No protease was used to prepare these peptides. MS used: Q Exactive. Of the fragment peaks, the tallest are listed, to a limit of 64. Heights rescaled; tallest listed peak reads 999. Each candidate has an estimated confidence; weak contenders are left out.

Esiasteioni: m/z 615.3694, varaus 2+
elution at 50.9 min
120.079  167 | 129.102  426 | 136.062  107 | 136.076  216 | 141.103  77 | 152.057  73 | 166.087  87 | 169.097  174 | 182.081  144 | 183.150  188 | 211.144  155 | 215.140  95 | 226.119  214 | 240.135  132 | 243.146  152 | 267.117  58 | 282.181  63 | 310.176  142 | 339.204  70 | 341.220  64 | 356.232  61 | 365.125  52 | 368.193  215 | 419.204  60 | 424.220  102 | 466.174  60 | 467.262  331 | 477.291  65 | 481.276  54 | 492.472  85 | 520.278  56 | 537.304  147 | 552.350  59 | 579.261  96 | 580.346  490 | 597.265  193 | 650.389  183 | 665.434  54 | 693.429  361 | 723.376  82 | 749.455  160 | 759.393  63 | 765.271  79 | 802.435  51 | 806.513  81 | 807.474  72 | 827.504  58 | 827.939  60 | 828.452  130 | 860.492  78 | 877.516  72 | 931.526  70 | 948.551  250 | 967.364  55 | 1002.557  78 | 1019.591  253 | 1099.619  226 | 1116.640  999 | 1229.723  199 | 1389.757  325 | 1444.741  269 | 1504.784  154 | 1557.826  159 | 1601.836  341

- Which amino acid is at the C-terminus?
  Y, that is, tyrosine.

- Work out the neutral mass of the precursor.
  1228.724 Da = 2 × (m/z − 1.00728).

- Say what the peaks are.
  y1 +Y 182.081; y2 +K 310.176; y3 +N 424.220; y4 +L 537.304; y5 +I 650.389; y6 +V 749.455; y7 +Q 877.516; y8 +A 948.551; y9 +A 1019.591; y10 +P 1116.640; b2 +IP 211.144; b3 +A 282.181; b5 +AQ 481.276; b6 +V 580.346; b7 +I 693.429; b8 +L 806.513; y4-NH3 520.278; y7-NH3 860.492; y8-NH3 931.526; y9-NH3 1002.557; y10-NH3 1099.619; a2 183.150; a6 552.350; a7 665.434; prec 1229.723; int PA-CO 141.103; int PA 169.097; int PAA 240.135; int NK 243.146; int QVI 341.220; int LNK 356.232; int PAAQ 368.193; int PAAQV 467.262; Y immonium 136.076

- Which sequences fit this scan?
  IPAAQVILNKY
Match confidence: almost certain, 99%
Competing matches: nothing close

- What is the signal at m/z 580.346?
  The signal at m/z 580.346 corresponds to b6, namely the first 6 residues (IPAAQV), charge 1+.

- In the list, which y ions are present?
  y1, y2, y3, y4, y5, y6, y7, y8, y9 and y10.

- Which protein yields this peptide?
  Superkiller complex protein 3 (SKIC3, Q6PGP7), residues 962 to 972.

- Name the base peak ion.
  You are looking at y10 at m/z 1116.640, which corresponds to the last 10 residues (PAAQVILNKY), charge 1+.